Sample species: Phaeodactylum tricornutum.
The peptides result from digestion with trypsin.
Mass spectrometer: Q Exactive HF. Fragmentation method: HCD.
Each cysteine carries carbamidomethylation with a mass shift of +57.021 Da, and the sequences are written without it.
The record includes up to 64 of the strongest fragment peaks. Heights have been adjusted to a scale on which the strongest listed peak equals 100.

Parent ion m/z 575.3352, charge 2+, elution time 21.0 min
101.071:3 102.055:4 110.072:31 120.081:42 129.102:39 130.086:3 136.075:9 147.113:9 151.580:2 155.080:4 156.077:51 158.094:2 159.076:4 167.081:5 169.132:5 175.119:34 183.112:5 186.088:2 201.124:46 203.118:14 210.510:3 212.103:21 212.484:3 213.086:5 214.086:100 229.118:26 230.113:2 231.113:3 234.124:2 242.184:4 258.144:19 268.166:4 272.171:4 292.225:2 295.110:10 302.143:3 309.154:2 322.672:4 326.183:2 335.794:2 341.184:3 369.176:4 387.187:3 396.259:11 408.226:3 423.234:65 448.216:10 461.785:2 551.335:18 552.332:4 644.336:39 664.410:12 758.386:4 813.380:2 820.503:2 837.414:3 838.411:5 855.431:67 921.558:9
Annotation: y_1 +H = 156.077, y_3 +GI = 326.183, y_4 +P = 423.234, y_5 +K = 551.335, y_6 +I = 664.410, y_8 +GV = 820.503, y_9 +T = 921.558, b_2 +VE = 229.118, b_4 +TG = 387.187, b_4-H2O = 369.176, a_2 = 201.124, internal TGV = 258.144, internal PGI = 268.166, internal IKPG = 396.259, E immonium = 102.055, H immonium = 110.072
Best candidate: VETGVIKPGIH - 99%
PTMs: none
Calculated mass: 1148.6554 Da
Precursor mass error: +0.4 ppm
Bond coverage: 8 of 10
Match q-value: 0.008
From protein: Elongation factor 1 alpha (Q5EUA2)
Species: Phaeodactylum tricornutum
Observed mass: 1148.656 Da
Residues whose order the peaks leave open: V1-E2, G9-I10